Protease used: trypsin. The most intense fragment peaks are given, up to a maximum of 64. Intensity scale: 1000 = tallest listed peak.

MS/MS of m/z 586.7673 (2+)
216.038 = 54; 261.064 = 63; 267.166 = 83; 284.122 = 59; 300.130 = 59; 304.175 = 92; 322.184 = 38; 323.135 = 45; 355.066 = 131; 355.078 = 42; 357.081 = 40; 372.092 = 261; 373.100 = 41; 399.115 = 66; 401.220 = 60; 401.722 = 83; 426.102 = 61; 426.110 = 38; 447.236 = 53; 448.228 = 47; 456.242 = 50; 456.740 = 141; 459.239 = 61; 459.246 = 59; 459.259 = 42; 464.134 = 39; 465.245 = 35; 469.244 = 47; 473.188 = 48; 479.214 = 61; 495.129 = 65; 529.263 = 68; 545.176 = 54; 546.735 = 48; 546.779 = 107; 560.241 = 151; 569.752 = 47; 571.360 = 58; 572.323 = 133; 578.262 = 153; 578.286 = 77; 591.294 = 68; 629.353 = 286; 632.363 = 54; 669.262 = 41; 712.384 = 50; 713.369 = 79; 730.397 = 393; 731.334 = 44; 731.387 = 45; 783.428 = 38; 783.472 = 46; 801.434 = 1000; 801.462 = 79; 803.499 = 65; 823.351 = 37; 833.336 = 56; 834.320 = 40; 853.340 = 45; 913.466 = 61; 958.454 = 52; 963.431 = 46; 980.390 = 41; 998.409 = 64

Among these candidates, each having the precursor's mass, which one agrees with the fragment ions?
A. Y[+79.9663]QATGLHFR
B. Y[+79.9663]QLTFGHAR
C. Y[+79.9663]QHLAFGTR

Option: A; peptide: Y[+79.9663]QATGLHFR. Count the b and y ions that match: 10 for A, 5 for B and 5 for C.

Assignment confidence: 99%
Annotated peaks: 216.04 -> a_1 | 304.18 -> y_2-H2O | 322.18 -> y_2 | 355.07 -> b_2-NH3 | 372.09 -> b_2 | 401.22 -> y_7 2+ | 426.11 -> b_3-NH3 | 456.24 -> y_8-H2O 2+ | 456.74 -> y_8-NH3 2+ | 459.25 -> y_3 | 465.25 -> y_8 2+ | 572.32 -> y_4 | 578.26 -> precursor-NH3 2+ | 629.35 -> y_5 | 712.38 -> y_6-H2O | 713.37 -> y_6-NH3 | 730.40 -> y_6 | 783.43 -> y_7-H2O | 801.43 -> y_7 | 833.34 -> b_7-H2O | 834.32 -> b_7-NH3 | 980.39 -> b_8-H2O | 998.41 -> b_8